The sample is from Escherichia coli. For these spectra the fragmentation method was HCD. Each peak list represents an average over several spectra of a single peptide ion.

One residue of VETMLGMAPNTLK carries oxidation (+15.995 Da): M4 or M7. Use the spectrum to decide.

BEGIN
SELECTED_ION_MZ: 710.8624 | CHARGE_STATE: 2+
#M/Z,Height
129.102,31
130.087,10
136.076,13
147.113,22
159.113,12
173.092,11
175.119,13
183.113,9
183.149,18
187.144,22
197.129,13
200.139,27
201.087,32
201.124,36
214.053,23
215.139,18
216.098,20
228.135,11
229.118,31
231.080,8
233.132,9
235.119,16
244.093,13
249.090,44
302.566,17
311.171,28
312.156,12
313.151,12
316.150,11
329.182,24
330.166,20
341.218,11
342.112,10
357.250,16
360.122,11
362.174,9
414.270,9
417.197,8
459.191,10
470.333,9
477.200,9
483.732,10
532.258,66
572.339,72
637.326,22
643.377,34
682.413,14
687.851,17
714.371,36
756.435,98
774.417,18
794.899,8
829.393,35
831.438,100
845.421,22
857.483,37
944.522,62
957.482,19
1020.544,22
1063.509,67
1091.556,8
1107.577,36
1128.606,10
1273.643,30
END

ion(s): y7+ at 774.417, y8+ at 831.438 and y9+ at 944.522 | fits: M4 | does not fit: M7. Answer: M4 (VETM(ox)LGMAPNTLK).

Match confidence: 0.99
Matched peaks: {"129.10": "y1-H2O+", "130.09": "y1-NH3+", "147.11": "y1+", "201.12": "a2+", "229.12": "b2+", "311.17": "int(NTL-H2O)", "312.16": "b3-H2O+", "313.15": "int(PNT)", "329.18": "int(NTL)", "330.17": "b3+", "362.17": "int(TM(ox)L)", "459.19": "b4-H2O+", "477.20": "b4+", "572.34": "y5+", "643.38": "y6+", "774.42": "y7+", "831.44": "y8+", "944.52": "y9+", "1091.56": "y10+", "1128.61": "y11-CH4SO+"}